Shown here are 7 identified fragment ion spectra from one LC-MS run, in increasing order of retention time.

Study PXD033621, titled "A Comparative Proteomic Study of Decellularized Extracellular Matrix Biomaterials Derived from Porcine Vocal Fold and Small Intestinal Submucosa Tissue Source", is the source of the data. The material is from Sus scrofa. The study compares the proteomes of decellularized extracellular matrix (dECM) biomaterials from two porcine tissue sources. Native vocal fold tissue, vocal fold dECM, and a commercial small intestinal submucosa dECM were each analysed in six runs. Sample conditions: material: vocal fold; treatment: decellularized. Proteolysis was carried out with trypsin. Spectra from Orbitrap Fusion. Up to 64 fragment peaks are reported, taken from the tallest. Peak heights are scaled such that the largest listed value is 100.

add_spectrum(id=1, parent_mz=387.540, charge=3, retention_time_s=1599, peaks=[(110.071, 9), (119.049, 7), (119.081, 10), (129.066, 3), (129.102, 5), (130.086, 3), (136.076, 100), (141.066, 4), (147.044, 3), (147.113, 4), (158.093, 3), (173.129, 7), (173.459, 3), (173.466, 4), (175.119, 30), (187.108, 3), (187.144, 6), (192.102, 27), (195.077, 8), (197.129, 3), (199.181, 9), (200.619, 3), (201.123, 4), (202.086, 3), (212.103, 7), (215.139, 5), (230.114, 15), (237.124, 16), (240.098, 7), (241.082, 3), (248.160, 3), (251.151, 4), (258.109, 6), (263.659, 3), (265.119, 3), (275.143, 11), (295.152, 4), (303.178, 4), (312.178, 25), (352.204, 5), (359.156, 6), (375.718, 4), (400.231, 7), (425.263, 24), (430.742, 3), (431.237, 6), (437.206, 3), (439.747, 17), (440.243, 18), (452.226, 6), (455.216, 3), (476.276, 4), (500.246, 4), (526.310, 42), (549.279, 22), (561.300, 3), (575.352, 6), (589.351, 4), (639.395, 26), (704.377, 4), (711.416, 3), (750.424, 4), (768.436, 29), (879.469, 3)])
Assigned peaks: 175.119 y1 +R | 312.178 y2 +H | 425.263 y3 +L | 526.310 y4 +T | 263.659 y4²⁺ | 639.395 y5 +L | 768.436 y6 +E | 265.119 b2 +YT | 158.093 y1-NH3 | 295.152 y2-NH3 | 750.424 y6-H2O | 375.718 y6-H2O²⁺ | 879.469 y7-NH3 | 439.747 y7-H2O²⁺ | 440.243 y7-NH3²⁺ | 237.124 a2 | 187.144 internal LT-CO | 197.129 internal LT-H2O | 212.103 internal TQ-H2O | 215.139 internal LT | 230.114 internal TQ | 240.098 internal QE-H2O | 251.151 internal LH | 258.109 internal QE | 359.156 internal TQE | 110.071 Imm-H | 136.076 Imm-Y
Call: YTQELTLHR (confidence 99%)

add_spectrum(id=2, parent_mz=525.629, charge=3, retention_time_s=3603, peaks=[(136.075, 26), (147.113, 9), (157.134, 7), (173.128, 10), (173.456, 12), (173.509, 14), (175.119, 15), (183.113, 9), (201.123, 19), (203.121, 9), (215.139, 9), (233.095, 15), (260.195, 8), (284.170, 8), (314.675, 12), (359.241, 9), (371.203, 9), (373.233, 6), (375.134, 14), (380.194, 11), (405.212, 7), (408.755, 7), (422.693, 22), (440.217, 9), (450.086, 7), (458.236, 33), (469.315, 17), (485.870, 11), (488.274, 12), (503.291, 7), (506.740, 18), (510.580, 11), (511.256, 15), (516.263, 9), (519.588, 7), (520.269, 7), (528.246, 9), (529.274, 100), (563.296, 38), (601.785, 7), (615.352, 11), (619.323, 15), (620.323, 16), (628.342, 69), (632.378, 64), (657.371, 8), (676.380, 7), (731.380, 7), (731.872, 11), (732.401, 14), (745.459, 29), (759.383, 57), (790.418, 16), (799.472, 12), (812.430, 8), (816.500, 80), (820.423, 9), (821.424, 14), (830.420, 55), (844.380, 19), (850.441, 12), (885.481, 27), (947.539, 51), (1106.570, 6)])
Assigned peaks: 147.113 y1 +K | 284.170 y2 +H | 371.203 y3 +S | 458.236 y4 +S | 529.274 y5 +A | 628.342 y6 +V | 314.675 y6²⁺ | 759.383 y7 +M | 380.194 y7²⁺ | 830.420 y8 +A | 1106.570 y10 +YL | 469.315 b4 | 632.378 b5 +Y | 745.459 b6 +L | 373.233 b6²⁺ | 816.500 b7 +A | 408.755 b7²⁺ | 947.539 b8 +M | 615.352 b5-NH3 | 799.472 b7-NH3 | 405.212 internal IQY | 136.075 Imm-Y
Call: KVIQYLAMVASSHK (confidence 99%)

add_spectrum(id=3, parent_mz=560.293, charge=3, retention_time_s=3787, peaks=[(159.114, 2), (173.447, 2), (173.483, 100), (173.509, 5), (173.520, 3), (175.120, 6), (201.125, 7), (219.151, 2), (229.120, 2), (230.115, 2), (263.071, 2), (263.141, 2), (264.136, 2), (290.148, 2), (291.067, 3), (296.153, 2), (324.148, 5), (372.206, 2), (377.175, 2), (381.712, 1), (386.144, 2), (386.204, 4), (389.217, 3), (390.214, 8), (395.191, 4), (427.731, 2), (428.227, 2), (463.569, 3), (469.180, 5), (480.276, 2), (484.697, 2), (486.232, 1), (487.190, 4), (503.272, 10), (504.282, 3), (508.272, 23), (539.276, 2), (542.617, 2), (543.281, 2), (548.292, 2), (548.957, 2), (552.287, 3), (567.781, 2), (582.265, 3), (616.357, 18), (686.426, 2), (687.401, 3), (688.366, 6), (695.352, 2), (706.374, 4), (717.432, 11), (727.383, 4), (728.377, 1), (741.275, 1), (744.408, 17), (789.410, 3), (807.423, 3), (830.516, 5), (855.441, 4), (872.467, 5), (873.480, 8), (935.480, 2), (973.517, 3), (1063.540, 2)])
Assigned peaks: 175.120 y1 +R | 290.148 y2 +D | 389.217 y3 +V | 744.408 y6 +QLN | 872.467 y7 +Q | 973.517 y8 +T | 324.148 b2 +HW | 395.191 b3 +A | 508.272 b4 +I | 706.374 b6 +PT | 807.423 b7 +T | 935.480 b8 +Q | 1063.540 b9 +Q | 486.232 y4-NH3 | 727.383 y6-NH3 | 855.441 y7-NH3 | 427.731 y7-H2O²⁺ | 428.227 y7-NH3²⁺ | 377.175 b3-H2O | 688.366 b6-H2O | 789.410 b7-H2O | 296.153 a2 | 480.276 a4
Call: HWAIPTTQQLNVDR (confidence 99%)

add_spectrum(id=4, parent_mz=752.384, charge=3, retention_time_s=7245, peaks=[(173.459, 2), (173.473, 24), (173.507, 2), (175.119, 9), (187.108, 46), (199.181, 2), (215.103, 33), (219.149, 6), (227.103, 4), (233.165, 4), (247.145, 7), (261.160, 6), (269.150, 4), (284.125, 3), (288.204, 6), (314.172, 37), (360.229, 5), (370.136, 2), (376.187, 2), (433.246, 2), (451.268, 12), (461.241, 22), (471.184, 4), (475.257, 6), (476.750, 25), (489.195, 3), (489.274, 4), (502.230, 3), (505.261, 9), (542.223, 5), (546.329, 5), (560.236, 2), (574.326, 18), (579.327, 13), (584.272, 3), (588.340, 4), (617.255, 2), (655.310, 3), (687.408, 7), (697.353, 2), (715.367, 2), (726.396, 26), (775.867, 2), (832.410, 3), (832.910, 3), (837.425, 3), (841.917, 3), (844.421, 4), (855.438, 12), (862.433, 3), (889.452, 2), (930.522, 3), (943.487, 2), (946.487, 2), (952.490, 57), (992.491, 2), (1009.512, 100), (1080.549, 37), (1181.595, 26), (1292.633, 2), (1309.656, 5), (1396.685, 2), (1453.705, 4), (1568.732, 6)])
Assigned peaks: 175.119 y1 +R | 288.204 y2 +I | 451.268 y3 +Y | 579.327 y4 +Q | 726.396 y5 +F | 855.438 y6 +E | 952.490 y7 +P | 476.750 y7²⁺ | 1009.512 y8 +G | 505.261 y8²⁺ | 1080.549 y9 +A | 1181.595 y10 +T | 1309.656 y11 +Q | 1396.685 y12 +S | 1453.705 y13 +G | 1568.732 y14 +D | 215.103 b2 +DV | 314.172 b3 +V | 461.241 b4 +F | 574.326 b5 +L | 687.408 b6 +I | 946.487 b9 +DGS | 837.425 y6-H2O | 992.491 y8-NH3 | 1292.633 y11-NH3 | 775.867 y14-H2O²⁺ | 832.410 y15-H2O²⁺ | 187.108 a2 | 433.246 a4 | 546.329 a5 | 219.149 internal VF-CO | 227.103 internal PE | 233.165 internal FL-CO | 247.145 internal VF | 261.160 internal FL | 284.125 internal GPE | 360.229 internal VFL | 489.274 internal FLID | 502.230 internal PEFQ | 832.910 y15-H2O²⁺ iso1
Call: DVVFLIDGSQTAGPEFQYIR (confidence 99%)

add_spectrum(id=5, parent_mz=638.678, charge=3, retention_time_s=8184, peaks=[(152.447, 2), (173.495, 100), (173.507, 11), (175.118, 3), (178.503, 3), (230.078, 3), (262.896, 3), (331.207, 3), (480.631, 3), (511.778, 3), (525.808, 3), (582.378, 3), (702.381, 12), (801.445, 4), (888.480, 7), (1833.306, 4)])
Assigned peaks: 175.118 y1 +R | 331.207 y3 +GV | 702.381 y6 +EEL | 801.445 y7 +V | 888.480 y8 +S | 230.078 b2 +DN
Call: DNLELVLTQSVEELGVR (confidence 90%)

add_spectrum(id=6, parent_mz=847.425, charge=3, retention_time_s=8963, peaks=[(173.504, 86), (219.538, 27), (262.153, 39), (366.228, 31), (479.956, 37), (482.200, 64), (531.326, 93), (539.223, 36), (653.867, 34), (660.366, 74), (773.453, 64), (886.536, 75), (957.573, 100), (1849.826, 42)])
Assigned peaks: 262.153 y2 +SR | 531.326 y5 +GLV | 660.366 y6 +E | 773.453 y7 +L | 886.536 y8 +L | 957.573 y9 +A | 482.200 b6 | 539.223 b7 +G
Call: [Gln->pyro-Glu]-QGAGGQGGSGGLSQEDTLALLEGLVSR (confidence 90%)

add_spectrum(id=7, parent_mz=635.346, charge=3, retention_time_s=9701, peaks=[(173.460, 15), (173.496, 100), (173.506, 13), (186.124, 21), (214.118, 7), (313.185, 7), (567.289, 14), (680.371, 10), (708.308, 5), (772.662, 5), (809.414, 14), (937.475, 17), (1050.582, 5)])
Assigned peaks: 567.289 y5 | 680.371 y6 +L | 809.414 y7 +E | 937.475 y8 +Q | 214.118 b2 +NV | 313.185 b3 +V | 186.124 a2
Call: NVVASLAQALQELSTGFR (confidence 90%)